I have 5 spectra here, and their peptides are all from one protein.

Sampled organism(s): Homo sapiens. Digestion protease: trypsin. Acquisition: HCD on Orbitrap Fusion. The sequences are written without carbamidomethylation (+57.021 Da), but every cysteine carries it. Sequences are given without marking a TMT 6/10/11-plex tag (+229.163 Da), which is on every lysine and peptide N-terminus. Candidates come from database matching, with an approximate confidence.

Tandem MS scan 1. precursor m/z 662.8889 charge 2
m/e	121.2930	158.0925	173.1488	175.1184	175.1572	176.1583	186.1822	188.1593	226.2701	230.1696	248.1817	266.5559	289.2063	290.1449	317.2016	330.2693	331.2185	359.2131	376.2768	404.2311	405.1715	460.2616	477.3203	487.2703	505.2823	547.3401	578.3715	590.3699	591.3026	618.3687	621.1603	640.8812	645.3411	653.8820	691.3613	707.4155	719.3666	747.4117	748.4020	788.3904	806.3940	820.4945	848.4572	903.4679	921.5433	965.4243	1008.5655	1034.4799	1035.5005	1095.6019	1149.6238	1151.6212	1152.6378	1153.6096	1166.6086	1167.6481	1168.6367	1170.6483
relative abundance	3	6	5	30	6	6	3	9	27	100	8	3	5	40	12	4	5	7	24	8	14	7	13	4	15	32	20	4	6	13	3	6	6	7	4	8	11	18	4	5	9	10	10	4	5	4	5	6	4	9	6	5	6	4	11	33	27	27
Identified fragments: 230.1696 (tag ion), 289.2063 (a1), 317.2016 (b1), 376.2768 (y1), 404.2311 (b2), 477.3203 (y2), 487.2703 (b3-18), 505.2823 (b3), 578.3715 (y3), 590.3699 (a4), 618.3687 (b4), 653.8820 (precursor-18^2), 707.4155 (y4), 747.4117 (b5), 820.4945 (y5), 848.4572 (b6), 921.5433 (y6), 1008.5655 (y7)
Proposed peptide: SSTLETTK
Match confidence: 99%

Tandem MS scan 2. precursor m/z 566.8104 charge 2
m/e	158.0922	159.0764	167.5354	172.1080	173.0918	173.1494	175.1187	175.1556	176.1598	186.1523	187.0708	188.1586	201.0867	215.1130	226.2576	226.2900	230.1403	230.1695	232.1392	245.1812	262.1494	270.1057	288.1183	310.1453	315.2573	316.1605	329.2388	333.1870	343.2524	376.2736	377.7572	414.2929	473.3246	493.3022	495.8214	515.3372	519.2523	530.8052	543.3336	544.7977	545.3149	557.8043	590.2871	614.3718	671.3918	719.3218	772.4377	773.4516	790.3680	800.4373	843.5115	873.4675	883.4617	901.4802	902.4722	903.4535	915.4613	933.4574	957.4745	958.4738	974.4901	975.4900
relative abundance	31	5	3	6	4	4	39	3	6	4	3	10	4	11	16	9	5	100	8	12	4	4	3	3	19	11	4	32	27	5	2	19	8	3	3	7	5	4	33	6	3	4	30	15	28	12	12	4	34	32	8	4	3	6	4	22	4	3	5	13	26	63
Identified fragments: 158.0922 (y1-17), 159.0764 (internal-TG), 173.0918 (internal-AE-28), 175.1187 (y1), 187.0708 (internal-GE), 201.0867 (internal-AE), 215.1130 (y2-17), 230.1695 (tag ion), 232.1392 (y2), 270.1057 (internal-GET-18), 288.1183 (internal-GET), 315.2573 (a1), 316.1605 (y3-17), 333.1870 (y3), 343.2524 (b1), 414.2929 (b2), 515.3372 (a3), 519.2523 (y5), 543.3336 (b3), 557.8043 (precursor-18^2), 590.2871 (y6), 614.3718 (b4), 671.3918 (b5), 719.3218 (y7), 772.4377 (a6), 790.3680 (y8), 800.4373 (b6), 883.4617 (b7-18), 901.4802 (b7)
Proposed peptide: LAEAGETGR
Match confidence: 99%

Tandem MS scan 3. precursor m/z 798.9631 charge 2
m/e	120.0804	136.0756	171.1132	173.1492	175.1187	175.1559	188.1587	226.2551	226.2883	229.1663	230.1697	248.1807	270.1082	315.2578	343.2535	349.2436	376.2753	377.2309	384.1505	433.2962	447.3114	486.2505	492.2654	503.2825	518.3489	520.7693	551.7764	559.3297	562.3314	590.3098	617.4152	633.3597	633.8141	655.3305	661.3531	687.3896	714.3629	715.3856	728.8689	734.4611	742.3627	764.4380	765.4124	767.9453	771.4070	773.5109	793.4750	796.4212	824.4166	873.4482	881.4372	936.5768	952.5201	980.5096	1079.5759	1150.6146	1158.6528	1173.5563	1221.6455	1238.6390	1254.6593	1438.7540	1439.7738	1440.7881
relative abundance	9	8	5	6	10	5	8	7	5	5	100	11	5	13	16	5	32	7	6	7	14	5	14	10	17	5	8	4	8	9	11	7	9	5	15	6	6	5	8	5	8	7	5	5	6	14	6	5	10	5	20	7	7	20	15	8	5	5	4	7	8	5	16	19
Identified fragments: 136.0756 (imm(Y)), 230.1697 (tag ion), 315.2578 (a1), 343.2535 (b1), 376.2753 (y1), 447.3114 (y2), 503.2825 (b2), 518.3489 (y3), 590.3098 (b3), 617.4152 (y4), 633.3597 (a4), 661.3531 (b4), 773.5109 (y6), 796.4212 (a5), 824.4166 (b5), 881.4372 (b6), 936.5768 (y7), 980.5096 (b7), 1079.5759 (b8), 1150.6146 (b9), 1221.6455 (b10), 1254.6593 (y10)
Proposed peptide: LCSAYGVVAAK
Match confidence: 99%

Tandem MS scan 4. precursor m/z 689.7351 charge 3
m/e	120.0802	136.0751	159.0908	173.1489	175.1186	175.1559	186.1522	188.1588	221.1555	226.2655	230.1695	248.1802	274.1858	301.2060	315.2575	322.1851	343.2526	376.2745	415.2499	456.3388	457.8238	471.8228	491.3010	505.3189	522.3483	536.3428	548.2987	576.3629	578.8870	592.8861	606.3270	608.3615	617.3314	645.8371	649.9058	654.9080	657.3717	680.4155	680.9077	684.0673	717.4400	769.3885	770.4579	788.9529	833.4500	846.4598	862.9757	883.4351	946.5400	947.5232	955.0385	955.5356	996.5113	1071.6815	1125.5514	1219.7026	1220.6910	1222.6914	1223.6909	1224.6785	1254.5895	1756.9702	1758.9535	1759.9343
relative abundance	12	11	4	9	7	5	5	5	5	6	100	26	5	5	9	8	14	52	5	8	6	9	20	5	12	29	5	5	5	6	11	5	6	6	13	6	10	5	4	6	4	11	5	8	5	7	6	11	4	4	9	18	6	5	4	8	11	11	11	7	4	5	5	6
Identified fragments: 136.0751 (imm(Y)), 230.1695 (tag ion), 315.2575 (a1), 343.2526 (b1), 376.2745 (y1), 456.3388 (b2), 471.8228 (b4^2), 491.3010 (y2), 536.3428 (b5^2), 592.8861 (b6^2), 606.3270 (y3), 649.9058 (b7^2), 684.0673 (precursor-17^3), 769.3885 (y4), 788.9529 (b9^2), 846.4598 (b10^2), 862.9757 (y10^2), 883.4351 (y5), 996.5113 (y6), 1071.6815 (b5), 1125.5514 (y7), 1254.5895 (y8)
Proposed peptide: LLKEEINYDDK
Match confidence: 99%

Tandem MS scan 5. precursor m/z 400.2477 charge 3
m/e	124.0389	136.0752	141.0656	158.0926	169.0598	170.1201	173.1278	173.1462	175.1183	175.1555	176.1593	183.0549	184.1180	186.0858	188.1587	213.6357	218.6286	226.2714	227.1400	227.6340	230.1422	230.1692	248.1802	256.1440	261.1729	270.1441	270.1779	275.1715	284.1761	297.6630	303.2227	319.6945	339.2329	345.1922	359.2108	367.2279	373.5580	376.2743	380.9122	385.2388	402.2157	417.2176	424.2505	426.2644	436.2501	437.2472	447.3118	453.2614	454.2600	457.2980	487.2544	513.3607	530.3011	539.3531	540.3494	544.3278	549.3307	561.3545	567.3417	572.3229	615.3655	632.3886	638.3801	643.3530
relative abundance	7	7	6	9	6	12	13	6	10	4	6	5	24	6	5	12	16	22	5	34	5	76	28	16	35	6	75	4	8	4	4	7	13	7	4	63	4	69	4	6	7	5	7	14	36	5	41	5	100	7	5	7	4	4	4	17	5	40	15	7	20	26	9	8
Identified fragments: 158.0926 (internal-AN-28), 184.1180 (b1^2), 186.0858 (internal-AN), 218.6286 (b2-18^2), 227.6340 (b2^2), 230.1692 (tag ion), 275.1715 (b3-18^2), 284.1761 (b3^2), 319.6945 (b4^2), 339.2329 (a1), 367.2279 (b1), 376.2743 (y1), 426.2644 (a2), 436.2501 (b2-18), 447.3118 (y2), 454.2600 (b2), 539.3531 (a3), 544.3278 (y3-17), 549.3307 (b3-18), 561.3545 (y3), 567.3417 (b3), 615.3655 (y4-17), 632.3886 (y4), 638.3801 (b4)
Proposed peptide: HSIANAK
Match confidence: 99%

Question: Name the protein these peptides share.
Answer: Probable JmjC domain-containing histone demethylation protein 2C (JMJD1C, Q15652).